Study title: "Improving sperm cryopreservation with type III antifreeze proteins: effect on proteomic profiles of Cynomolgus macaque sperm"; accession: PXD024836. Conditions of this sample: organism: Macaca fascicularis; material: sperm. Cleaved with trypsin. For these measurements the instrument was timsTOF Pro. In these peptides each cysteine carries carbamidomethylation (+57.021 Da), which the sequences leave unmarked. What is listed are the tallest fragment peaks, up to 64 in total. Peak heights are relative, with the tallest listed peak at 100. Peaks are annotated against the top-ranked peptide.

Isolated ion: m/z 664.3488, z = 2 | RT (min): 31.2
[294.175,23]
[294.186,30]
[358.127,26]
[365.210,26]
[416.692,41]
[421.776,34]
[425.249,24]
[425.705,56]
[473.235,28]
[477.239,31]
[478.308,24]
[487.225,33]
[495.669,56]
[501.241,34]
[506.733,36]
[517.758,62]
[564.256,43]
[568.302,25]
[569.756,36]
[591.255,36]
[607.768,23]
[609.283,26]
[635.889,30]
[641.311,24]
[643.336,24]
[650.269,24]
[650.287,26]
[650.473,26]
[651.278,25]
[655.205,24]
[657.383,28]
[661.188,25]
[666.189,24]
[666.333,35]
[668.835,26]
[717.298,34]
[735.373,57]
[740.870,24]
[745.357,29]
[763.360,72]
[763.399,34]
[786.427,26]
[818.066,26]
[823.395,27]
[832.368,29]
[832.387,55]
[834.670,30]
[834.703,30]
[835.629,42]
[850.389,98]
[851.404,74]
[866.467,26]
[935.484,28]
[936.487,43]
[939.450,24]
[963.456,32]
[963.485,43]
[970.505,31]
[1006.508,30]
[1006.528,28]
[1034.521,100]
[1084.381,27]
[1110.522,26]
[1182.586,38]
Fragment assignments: 294.186: y2, 478.308: y4, 487.225: b5, 650.287: b6, 763.360: b7, 850.389: b8, 425.705: b8^2, 963.485: b9, 1034.521: b10, 517.758: b10^2, 745.357: b7-H2O, 832.387: b8-H2O, 473.235: b9-H2O^2, 735.373: a7, 935.484: a9, 1006.528: a10
Putative peptide: RGSGEYLSLAFK
Confidence: near certain, 98%
Alternative assignments: none
Theoretical neutral mass: 1326.6932 Da
Precursor error: -7.6 ppm
Cleavages seen: 6 of 11
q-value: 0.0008
Order not shown by the fragments: R1-E5, F11-K12